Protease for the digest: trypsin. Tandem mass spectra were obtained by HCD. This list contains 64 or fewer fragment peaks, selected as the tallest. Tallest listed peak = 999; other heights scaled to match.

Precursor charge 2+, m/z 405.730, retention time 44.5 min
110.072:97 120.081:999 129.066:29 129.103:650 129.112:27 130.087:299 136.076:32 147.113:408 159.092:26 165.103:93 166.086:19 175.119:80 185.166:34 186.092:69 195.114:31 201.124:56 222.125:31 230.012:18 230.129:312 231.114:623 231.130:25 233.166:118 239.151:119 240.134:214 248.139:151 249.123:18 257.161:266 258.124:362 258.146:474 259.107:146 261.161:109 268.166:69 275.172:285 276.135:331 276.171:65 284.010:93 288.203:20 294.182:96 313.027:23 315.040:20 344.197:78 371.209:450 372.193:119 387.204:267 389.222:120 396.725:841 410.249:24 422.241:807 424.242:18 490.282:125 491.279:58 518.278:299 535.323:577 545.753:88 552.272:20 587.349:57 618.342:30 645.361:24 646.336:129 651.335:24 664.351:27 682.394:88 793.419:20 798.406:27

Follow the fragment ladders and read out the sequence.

At charge 2+, a precursor m/z of 405.730 gives a neutral mass of 809.445 Da.

y series, reading in from the C-terminus, initial value water plus a proton (19.018):
y1 147.113: +128.095 = K
y2 275.172: +128.059 = Q
y3 422.241: +147.069 = F
y4 535.323: +113.082 = L/I
y5 682.394: +147.071 = F
From: last y ion; to: whole peptide (MH+); difference: 128.06 = Q

b series, read from the N-terminus, starting from a proton (1.007):
b2 276.135: +275.128 = a gap that may be F + Q, or K + M(+15.99) (this step gives no order)
b3 389.222: +113.087 = L/I
b5 664.351: +275.129 = a gap that may be F + Q, or K + M(+15.99) (this step gives no order)
Subtracting water and the last b ion from MH+: 128.09 = K

The matching sequence is QFLFQK, which has a calculated mass of 809.444 Da. The steps do not tell L from I, so the letters chosen there are not shown by the ladders.

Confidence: high
Fragment matches: [(120.08, "imm. F"), (129.10, "y1-H2O"), (130.09, "y1-NH3"), (147.11, "y1"), (233.17, "internal-FL-CO"), (248.14, "a2"), (257.16, "y2-H2O"), (258.12, "b2-H2O"), (258.15, "y2-NH3"), (259.11, "b2-NH3"), (261.16, "internal-FL"), (268.17, "y4++"), (275.17, "y2"), (276.14, "b2"), (371.21, "b3-H2O"), (372.19, "b3-NH3"), (389.22, "b3"), (396.73, "prec-H2O++"), (422.24, "y3"), (518.28, "b4-H2O"), (535.32, "y4"), (646.34, "b5-H2O"), (664.35, "b5"), (682.39, "y5")]